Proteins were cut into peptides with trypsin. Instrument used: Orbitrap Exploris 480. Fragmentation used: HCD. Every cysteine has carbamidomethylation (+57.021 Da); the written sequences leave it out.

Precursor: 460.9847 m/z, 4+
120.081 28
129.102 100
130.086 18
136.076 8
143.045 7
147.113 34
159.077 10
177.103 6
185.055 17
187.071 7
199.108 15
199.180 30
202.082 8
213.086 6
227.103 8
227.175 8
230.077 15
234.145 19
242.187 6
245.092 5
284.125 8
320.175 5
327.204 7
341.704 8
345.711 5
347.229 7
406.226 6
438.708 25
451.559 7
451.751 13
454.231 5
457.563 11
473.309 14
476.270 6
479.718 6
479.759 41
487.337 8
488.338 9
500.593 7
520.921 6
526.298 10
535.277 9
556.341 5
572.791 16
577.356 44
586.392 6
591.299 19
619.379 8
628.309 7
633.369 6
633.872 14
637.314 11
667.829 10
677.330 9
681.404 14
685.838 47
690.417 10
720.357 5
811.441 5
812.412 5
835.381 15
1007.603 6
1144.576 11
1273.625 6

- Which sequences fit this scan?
  DNLKPEGEFERPGPQK (confidence 99%)

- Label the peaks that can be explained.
  y1-H2O 129.102 | y12++ 685.838 | y8++ 479.759 | y1 147.113 | immonium F 120.081 | y1-NH3 130.086 | y10++ 572.791 | b2 230.077 | y11++ 637.314 | y12+++ 457.563 | y10 1144.576 | y5 526.298 | y12-NH3++ 677.330 | y9-H2O++ 535.277 | a2 202.082 | y6++ 341.704 | int. PEG 284.125 | y11-H2O++ 628.309 | y7++ 406.226 | y11 1273.625 | y8+++ 320.175 | y7 811.441 | b4-NH3 454.231

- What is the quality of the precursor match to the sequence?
  The calculated m/z comes out at 460.9852, for an error of -1.0 ppm.